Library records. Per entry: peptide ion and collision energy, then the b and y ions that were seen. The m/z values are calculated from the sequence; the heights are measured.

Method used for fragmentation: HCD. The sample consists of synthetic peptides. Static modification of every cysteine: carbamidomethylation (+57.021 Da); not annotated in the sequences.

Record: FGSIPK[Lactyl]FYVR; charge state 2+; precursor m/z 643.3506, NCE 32
pico 175.119 intens. 101 y1
pico 205.097 intens. 208 b2
pico 274.187 intens. 7 y2
pico 292.129 intens. 339 b3
pico 392.721 intens. 9 y5++
pico 405.213 intens. 9 b4
pico 437.251 intens. 37 y3
pico 441.248 intens. 346 y6++
pico 497.790 intens. 5 y7++
pico 584.319 intens. 62 y4
pico 702.382 intens. 5 b6
pico 784.435 intens. 75 y5
pico 881.488 intens. 1000 y6
pico 994.572 intens. 31 y7
pico 1012.514 intens. 3 b8
pico 1081.604 intens. 45 y8
pico 1138.625 intens. 29 y9

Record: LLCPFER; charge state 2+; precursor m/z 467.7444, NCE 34
pico 175.119 intens. 451 y1
pico 227.175 intens. 168 b2
pico 274.645 intens. 114 y4++
pico 304.162 intens. 51 y2
pico 451.230 intens. 111 y3
pico 548.283 intens. 1000 y4
pico 708.313 intens. 797 y5
pico 821.397 intens. 127 y6

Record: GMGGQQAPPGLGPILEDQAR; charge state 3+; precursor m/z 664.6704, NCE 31
pico 175.119 intens. 1000 y1
pico 189.069 intens. 91 b2
pico 246.091 intens. 22 b3
pico 246.156 intens. 19 y2
pico 366.188 intens. 27 y6++
pico 431.171 intens. 57 b5
pico 471.256 intens. 182 y8++
pico 489.242 intens. 180 y4
pico 499.767 intens. 127 y9++
pico 556.309 intens. 20 y10++
pico 559.229 intens. 29 b6
pico 618.284 intens. 467 y5
pico 630.266 intens. 139 b7
pico 633.346 intens. 437 y12++
pico 681.872 intens. 485 y13++
pico 727.319 intens. 86 b8
pico 731.368 intens. 463 y6
pico 844.452 intens. 96 y7
pico 845.450 intens. 43 y16++
pico 881.393 intens. 103 b10
pico 941.505 intens. 238 y8
pico 994.477 intens. 105 b11
pico 998.527 intens. 89 y9
pico 1051.499 intens. 177 b12
pico 1111.611 intens. 8 y10
pico 1168.632 intens. 40 y11
pico 1265.685 intens. 35 y12

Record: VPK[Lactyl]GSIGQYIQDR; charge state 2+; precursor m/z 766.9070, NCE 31
pico 175.119 intens. 587 y1
pico 197.128 intens. 170 b2
pico 290.146 intens. 62 y2
pico 356.205 intens. 30 b7++
pico 397.245 intens. 235 b3
pico 418.204 intens. 122 y3
pico 454.266 intens. 115 b4
pico 496.762 intens. 36 y8++
pico 531.289 intens. 78 y4
pico 541.298 intens. 44 b5
pico 654.382 intens. 32 b6
pico 668.846 intens. 105 y11++
pico 694.352 intens. 154 y5
pico 717.373 intens. 1000 y12++
pico 822.410 intens. 12 y6
pico 839.462 intens. 55 b8
pico 879.432 intens. 459 y7
pico 992.516 intens. 224 y8
pico 1002.525 intens. 28 b9
pico 1079.548 intens. 84 y9
pico 1136.569 intens. 542 y10
pico 1336.686 intens. 212 y11
pico 1433.738 intens. 16 y12

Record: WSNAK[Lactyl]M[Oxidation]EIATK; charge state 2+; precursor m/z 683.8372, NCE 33
pico 147.113 intens. 561 y1
pico 248.160 intens. 652 y2
pico 274.119 intens. 398 b2
pico 319.198 intens. 1000 y3
pico 388.162 intens. 147 b3
pico 432.282 intens. 364 y4
pico 454.742 intens. 127 y7++
pico 459.199 intens. 178 b4
pico 490.260 intens. 90 y8++
pico 547.282 intens. 45 y9++
pico 561.324 intens. 384 y5
pico 590.798 intens. 23 y10++
pico 659.315 intens. 79 b5
pico 708.360 intens. 742 y6
pico 806.350 intens. 33 b6
pico 908.476 intens. 662 y7
pico 935.393 intens. 63 b7
pico 979.513 intens. 546 y8
pico 1093.556 intens. 682 y9
pico 1180.588 intens. 771 y10